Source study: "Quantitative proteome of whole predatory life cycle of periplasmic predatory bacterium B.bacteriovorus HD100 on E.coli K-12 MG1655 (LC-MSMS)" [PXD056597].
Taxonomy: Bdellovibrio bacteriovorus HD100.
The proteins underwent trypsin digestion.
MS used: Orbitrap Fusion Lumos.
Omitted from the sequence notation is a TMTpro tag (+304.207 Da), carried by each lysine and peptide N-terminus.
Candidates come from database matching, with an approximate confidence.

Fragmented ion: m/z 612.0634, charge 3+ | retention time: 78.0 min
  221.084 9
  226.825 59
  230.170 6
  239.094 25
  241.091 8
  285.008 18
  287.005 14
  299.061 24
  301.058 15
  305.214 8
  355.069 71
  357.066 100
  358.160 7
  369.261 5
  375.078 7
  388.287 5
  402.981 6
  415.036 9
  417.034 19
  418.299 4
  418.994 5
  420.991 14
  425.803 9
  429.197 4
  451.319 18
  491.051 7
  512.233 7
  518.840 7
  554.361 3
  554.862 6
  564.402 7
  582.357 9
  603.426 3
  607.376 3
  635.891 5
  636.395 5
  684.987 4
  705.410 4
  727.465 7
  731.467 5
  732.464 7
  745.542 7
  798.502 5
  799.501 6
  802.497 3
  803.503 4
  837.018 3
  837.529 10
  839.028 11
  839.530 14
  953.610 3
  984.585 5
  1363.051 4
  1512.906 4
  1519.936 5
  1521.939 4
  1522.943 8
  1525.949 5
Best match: KLWAYIK (90%)
PTMs: only the fixed ones; Elemental formula: C71[13C]21H147N13[15N]6O18; Theoretical neutral mass: 1833.1698 Da; Cleavages seen: 6 of 6; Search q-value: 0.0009; Protein's organism: Bdellovibrio bacteriovorus; Stretches of unproven order: none
Labelled peaks: 451.319 (y1 +K), 564.402 (y2 +I), 727.465 (y3 +Y), 798.502 (y4 +A), 984.585 (y5 +W), 369.261 (b1++ +K), 425.803 (b2++ +L), 518.840 (b3++ +W), 554.361 (b4++ +A), 635.891 (b5++ +Y), 305.214 (whole tag), 636.395 (b5++ isotope)